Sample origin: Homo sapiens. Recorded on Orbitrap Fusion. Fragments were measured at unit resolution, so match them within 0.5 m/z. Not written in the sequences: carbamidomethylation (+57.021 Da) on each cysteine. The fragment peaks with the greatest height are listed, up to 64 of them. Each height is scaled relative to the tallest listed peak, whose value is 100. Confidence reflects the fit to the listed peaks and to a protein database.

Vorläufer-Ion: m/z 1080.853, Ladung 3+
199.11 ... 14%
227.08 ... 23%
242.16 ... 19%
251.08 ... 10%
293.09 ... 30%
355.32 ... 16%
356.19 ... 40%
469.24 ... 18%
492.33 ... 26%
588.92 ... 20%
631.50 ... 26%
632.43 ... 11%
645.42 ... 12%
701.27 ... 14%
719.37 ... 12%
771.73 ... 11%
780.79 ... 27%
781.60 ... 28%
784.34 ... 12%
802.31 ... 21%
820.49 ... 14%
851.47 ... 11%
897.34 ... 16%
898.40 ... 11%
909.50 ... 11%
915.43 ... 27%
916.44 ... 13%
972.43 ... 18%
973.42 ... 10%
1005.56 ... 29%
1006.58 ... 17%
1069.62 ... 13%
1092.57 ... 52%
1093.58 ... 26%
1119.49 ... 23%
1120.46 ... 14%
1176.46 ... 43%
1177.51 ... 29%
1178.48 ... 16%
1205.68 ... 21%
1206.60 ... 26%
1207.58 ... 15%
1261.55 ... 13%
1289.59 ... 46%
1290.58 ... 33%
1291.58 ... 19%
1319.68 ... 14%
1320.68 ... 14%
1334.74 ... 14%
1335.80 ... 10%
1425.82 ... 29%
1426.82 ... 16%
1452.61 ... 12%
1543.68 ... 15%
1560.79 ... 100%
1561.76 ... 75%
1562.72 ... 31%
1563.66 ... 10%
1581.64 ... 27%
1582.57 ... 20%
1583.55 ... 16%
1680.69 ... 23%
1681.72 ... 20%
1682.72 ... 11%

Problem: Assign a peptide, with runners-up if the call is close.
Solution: MGEDMHTIGFGIYEVPEELSGQTNIHLSK[+8.0142]
Match confidence: near certain

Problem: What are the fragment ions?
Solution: y2 242.16, y3 355.32, y4 492.33, y6 719.37, y7 820.49, y9 1005.56, y10 1092.57, y11 1205.68, y12 1334.74, y14 1560.79, y14^2 780.79, b6 701.27, b7 802.31, b8 915.43, b9 972.43, b10 1119.49, b11 1176.46, b11^2 588.92, b12 1289.59, b12^2 645.42, b13 1452.61, b14 1581.64, b15 1680.69, b28^2 1543.68, b7-18 784.34, b8-18 897.34, b23^2 or a12 1261.55, b8-18 13C 898.40, b8 13C 916.44, b9 13C 973.42, y9 13C 1006.58, y10 13C 1093.58, b10 13C 1120.46, b11 13C 1177.51, b12 13C 1290.58, y12 13C 1335.80, y14 13C 1561.76, b14 13C 1582.57, b15 13C 1681.72